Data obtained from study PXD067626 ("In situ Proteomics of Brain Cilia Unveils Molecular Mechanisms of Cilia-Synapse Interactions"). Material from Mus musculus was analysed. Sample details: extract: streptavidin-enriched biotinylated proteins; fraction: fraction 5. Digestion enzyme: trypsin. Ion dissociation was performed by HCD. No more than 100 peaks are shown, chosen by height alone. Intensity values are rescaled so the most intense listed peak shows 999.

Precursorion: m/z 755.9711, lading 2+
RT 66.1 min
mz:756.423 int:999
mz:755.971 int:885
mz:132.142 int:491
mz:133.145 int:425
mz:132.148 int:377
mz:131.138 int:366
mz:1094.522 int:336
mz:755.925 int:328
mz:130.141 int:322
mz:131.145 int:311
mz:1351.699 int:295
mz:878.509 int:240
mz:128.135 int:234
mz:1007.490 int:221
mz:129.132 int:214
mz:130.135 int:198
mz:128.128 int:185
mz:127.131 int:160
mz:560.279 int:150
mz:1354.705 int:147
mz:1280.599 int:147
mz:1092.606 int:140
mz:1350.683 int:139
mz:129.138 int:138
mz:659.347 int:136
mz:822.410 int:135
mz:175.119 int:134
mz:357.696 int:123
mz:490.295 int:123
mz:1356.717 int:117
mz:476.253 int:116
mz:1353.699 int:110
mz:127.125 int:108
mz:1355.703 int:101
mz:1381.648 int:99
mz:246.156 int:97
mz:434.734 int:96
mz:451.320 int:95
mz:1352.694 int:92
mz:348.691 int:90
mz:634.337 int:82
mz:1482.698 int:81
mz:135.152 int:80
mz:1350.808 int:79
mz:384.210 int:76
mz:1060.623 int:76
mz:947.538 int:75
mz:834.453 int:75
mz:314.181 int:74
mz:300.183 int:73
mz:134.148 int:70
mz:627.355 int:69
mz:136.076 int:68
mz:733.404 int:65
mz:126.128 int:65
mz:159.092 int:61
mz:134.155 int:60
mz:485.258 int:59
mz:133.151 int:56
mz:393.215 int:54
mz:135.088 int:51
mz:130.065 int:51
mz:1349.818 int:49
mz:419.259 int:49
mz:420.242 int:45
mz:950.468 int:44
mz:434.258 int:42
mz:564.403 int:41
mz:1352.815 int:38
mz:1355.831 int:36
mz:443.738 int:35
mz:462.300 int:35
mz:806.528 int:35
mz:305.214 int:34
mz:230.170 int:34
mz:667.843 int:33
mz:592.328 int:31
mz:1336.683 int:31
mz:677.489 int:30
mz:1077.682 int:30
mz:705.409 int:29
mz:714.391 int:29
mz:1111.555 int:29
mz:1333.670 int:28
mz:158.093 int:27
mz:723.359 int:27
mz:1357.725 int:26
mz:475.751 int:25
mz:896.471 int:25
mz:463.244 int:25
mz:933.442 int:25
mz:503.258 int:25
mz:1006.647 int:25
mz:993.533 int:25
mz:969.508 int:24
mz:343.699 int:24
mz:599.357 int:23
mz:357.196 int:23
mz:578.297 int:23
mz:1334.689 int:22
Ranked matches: {"(tmtpro)-EASLELIK(tmtpro)": 0.90}
Elemental formula: C56[13C]14H121N11[15N]4O20; Precursor mass error: +0.9 ppm
Matched peaks:
- y1, 451.320
- y2, 564.403
- y3, 677.489
- y4, 806.528
- y6, 1006.647
- y7, 1077.682
- b1, 434.258
- b3, 592.328
- b4, 705.409
- b5, 834.453
- b6, 947.538
- b7, 1060.623
- parent(2+), 755.971
- whole tag, 305.214
- tag reporter, 126.128
- tag reporter, 127.125
- tag reporter, 127.131
- tag reporter, 128.128
- tag reporter, 128.135
- tag reporter, 129.132
- tag reporter, 129.138
- tag reporter, 130.135
- tag reporter, 130.141
- tag reporter, 131.138
- tag reporter, 131.145
- tag reporter, 132.142
- tag reporter, 132.148
- tag reporter, 133.145
- tag reporter, 133.151
- tag reporter, 134.148
- tag reporter, 134.155
- tag reporter, 135.152
Apparently also in the isolation window: (tmtpro)-NAHSATTWSGQYVGGAEAR (3+, m/z 756.38): y1 175.119, y2 246.156, b2 490.295, y5 503.258, y6 560.279, b3 627.355, y7 659.347, b4 714.391, y8 822.410, y9 950.468, y10 1007.490, y11 1094.522, y12 1280.599, y13 1381.648, y14 1482.698